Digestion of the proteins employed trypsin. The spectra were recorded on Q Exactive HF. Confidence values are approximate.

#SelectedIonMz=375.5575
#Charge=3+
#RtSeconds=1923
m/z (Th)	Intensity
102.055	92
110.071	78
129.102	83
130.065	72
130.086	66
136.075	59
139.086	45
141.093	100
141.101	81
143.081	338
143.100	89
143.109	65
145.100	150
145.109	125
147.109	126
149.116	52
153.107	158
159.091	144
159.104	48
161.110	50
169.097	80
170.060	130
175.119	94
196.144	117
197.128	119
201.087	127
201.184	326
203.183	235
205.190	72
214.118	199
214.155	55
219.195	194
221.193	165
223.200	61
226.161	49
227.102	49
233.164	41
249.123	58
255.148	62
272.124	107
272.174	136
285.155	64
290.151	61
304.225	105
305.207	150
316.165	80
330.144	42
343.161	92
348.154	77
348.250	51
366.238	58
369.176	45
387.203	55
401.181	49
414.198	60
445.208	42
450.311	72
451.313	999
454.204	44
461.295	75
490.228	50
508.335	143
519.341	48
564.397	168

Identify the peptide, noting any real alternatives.
AAAAEFLK[+304.2054]
Confidence in the match: 0.99

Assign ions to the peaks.
102.055 (immonium E), 143.081 (b2), 214.118 (b3), 226.161 (y1 2+), 272.124 (internal-AAE), 285.155 (b4), 330.144 (internal-AEF-H2O), 343.161 (internal-AAAE), 348.154 (internal-AEF), 414.198 (b5), 451.313 (y1), 564.397 (y2)

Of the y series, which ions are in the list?
y1 and y2.

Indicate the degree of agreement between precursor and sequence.
Calc. m/z 375.5587, error -3.3 ppm.

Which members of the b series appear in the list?
b2, b3, b4 and b5.